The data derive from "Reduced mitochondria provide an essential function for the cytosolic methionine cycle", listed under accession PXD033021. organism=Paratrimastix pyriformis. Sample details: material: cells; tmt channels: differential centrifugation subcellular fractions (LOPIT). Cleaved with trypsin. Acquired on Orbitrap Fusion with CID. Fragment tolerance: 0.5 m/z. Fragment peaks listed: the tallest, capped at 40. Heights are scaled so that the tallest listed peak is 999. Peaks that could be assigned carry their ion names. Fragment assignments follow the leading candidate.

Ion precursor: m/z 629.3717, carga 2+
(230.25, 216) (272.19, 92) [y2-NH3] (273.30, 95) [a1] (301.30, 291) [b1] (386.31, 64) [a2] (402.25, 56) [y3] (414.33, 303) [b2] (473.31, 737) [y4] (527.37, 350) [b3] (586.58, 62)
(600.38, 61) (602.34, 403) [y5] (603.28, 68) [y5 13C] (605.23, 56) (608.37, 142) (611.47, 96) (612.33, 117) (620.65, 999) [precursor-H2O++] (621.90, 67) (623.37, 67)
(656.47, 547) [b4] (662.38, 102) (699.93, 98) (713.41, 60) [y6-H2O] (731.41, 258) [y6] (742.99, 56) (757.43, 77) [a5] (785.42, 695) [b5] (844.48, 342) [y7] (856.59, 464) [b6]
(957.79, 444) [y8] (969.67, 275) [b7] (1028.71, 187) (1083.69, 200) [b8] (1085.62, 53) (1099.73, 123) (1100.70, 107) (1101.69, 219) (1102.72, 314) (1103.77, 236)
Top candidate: [TMT6plex]-ALIEEALNR (prob. 99%)
Formula: C52[13C]4H97N14[15N]O17
Monoisotopic mass: 1256.7291 Da
Error: -0.2 ppm
Cleavages seen: 8 of 8
Order taken from the database: none